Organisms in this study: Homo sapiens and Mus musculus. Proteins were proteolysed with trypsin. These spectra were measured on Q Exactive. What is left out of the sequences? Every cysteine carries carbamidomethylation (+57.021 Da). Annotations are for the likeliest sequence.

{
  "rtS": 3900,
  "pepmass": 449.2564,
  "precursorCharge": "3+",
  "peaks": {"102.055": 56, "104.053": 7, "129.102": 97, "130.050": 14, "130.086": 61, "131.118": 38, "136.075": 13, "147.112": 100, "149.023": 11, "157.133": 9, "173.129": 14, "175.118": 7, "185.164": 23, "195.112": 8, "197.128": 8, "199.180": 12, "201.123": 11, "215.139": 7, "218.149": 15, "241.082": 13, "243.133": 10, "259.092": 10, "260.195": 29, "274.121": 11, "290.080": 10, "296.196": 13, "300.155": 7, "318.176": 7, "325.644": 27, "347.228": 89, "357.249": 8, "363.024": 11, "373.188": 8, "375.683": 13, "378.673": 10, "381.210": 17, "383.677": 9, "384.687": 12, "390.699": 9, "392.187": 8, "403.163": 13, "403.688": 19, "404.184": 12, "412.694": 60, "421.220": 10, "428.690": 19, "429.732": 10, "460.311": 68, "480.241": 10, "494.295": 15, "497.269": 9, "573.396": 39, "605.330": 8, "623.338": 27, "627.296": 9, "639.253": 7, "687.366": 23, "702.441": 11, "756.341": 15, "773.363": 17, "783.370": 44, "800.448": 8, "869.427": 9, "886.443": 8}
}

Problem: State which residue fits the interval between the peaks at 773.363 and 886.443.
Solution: Spacing 113.080 -> leucine or isoleucine (L/I), residue mass 113.084.

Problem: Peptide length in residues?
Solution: Number of residues: 11.

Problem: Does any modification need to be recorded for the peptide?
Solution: No modifications to list.

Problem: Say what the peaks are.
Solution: imm E (102.055), b2^2 (129.102), y1-NH3 (130.086), y1 (147.112), internal IS-CO (173.129), internal IS (201.123), internal EL-CO (215.139), internal EE-H2O (241.082), internal EL (243.133), internal EE (259.092), y2 (260.195), y3 (347.228), b6-NH3^2 (378.673), y4 (460.311), b4-H2O (497.269), y5 (573.396), b5-NH3 (627.296), y6 (702.441), b6-NH3 (756.341), b6 (773.363), b7-NH3 (869.427), b7 (886.443)

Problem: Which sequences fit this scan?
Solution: KKEEEELISLK
Confidence in the match: 0.99

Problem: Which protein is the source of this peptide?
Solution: Troponin T, cardiac muscle (Tnnt2, P50752, Mus musculus), residues 127 to 137.

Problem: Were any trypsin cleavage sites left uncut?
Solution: 2; cleavage was missed after K1 and K2.